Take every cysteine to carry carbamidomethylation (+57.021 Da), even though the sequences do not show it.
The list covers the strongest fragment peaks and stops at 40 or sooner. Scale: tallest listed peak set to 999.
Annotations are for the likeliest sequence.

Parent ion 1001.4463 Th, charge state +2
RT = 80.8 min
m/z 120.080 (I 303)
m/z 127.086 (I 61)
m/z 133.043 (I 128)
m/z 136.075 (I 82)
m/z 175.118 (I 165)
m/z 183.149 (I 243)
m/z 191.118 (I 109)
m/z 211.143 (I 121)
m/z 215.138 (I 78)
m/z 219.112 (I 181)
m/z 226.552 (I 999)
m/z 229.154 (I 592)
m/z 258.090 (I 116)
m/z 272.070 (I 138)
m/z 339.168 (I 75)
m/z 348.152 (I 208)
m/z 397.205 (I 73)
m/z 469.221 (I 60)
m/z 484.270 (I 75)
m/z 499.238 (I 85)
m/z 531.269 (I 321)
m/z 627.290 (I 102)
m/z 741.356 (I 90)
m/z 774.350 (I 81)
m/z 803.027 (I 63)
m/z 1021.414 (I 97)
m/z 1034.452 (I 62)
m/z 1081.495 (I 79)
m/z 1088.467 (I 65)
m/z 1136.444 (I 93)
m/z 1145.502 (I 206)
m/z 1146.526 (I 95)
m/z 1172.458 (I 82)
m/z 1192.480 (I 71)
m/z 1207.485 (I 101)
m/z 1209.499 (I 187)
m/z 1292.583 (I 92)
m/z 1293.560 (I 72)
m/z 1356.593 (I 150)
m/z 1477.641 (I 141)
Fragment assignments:
m/z 175.118: y1+ +R
m/z 627.290: y5+
m/z 1209.499: y11+
m/z 219.112: b2+ +FA
m/z 348.152: b3+ +E
m/z 1145.502: y11-CH4SO+
m/z 1192.480: y11-NH3+
m/z 1477.641: y15-CH4SO+
m/z 191.118: a2+
m/z 120.080: immonium F
m/z 136.075: immonium Y
Putative peptide: FAELGGAFGSGM(+15.99)AYTM(+15.99)FGR (prob. 90%)
Intensity explained: 29%
Bond coverage: 5 of 18
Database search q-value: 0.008
Source protein: Protein-export membrane protein SecG (secG, A0AAE5XCF5)
Position in protein: 28-46
Order taken from the database: F1-A2, L4-F8, G9-Y14, T15-G18

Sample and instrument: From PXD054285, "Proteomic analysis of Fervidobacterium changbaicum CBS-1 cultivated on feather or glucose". The sample was taken from Fervidobacterium changbaicum. Recorded for this sample: strain: CBS-1; genome: CP026721. The protease here was trypsin. Mass spectrometer: Orbitrap Exploris 480.